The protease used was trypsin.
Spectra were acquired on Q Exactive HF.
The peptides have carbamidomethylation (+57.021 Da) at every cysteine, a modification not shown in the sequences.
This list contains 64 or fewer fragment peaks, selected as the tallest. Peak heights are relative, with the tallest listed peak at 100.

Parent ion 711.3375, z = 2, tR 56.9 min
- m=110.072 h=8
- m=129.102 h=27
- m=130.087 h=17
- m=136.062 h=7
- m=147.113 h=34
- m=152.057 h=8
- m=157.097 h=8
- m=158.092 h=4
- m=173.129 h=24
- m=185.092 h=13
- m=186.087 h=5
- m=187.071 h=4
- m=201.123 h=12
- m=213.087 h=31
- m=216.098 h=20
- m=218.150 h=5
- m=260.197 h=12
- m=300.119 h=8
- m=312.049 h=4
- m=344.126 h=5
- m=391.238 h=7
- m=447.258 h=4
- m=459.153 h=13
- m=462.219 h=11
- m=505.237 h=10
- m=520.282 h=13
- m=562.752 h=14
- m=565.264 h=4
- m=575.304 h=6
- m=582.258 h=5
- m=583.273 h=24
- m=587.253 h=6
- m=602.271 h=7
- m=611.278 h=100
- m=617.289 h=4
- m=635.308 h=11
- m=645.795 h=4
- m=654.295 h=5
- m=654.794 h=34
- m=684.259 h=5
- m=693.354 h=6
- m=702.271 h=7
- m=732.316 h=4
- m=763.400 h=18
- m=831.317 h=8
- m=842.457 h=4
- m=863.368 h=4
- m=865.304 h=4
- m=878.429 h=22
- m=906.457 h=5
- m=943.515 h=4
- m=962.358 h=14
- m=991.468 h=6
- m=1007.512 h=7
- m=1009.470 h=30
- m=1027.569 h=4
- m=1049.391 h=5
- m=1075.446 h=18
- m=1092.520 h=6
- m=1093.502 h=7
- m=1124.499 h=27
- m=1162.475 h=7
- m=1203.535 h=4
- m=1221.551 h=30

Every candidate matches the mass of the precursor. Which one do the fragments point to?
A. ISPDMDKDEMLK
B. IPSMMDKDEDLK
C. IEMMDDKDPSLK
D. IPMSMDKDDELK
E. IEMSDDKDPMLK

Best fit: A

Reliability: 99%
Matched peaks: 147.113 is y1 | 260.197 is y2 | 391.238 is y3 | 520.282 is y4 | 635.308 is y5 | 763.400 is y6 | 878.429 is y7 | 1009.470 is y8 | 505.237 is y8^2 | 1124.499 is y9 | 562.752 is y9^2 | 1221.551 is y10 | 611.278 is y10^2 | 654.794 is y11^2 | 201.123 is b2 | 1162.475 is b10 | 129.102 is y1-H2O | 130.087 is y1-NH3 | 991.468 is y8-H2O | 1203.535 is y10-H2O | 602.271 is y10-H2O^2 | 645.795 is y11-H2O^2 | 173.129 is a2 | 157.097 is int. SP-CO | 185.092 is int. SP | 213.087 is int. PD | 300.119 is int. SPD | 344.126 is int. PDM | 459.153 is int. PDMD | 587.253 is int. PDMDK